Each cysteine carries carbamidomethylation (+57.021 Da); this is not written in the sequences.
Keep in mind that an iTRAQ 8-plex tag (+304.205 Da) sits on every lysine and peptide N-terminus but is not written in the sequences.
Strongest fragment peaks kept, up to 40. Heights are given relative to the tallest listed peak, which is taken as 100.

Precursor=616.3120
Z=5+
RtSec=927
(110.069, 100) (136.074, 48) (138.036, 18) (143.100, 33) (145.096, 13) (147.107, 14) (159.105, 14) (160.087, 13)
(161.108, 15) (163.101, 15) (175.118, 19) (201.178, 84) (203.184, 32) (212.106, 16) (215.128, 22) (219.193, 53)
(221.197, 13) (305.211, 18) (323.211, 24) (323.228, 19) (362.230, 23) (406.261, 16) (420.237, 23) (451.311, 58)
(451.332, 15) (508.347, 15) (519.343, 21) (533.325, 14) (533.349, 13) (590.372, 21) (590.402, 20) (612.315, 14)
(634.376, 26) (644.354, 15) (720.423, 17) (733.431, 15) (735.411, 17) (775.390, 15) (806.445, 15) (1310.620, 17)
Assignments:
| m/z | ion |
|---|---|
| 110.069 | imm(H) |
| 305.211 | intact tag |
| 406.261 | b1 |
| 451.311 | y1 |
| 519.343 | b2 |
| 634.376 | b3 |
| 735.411 | b4 |
| 806.445 | b5 |
| 1310.620 | b9 |
Possible identities:
  TLDTAHHDDFHQPNFAGASIM(+15.99)K: probable
Mods: oxidation on M21; Precursor mass error: -1.6 ppm; Backbone bonds with an ion: 7 of 21

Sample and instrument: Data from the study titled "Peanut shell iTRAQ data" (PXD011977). The sample is from Arachis hypogaea. The enzyme used for digestion was trypsin. Acquired on TripleTOF 5600.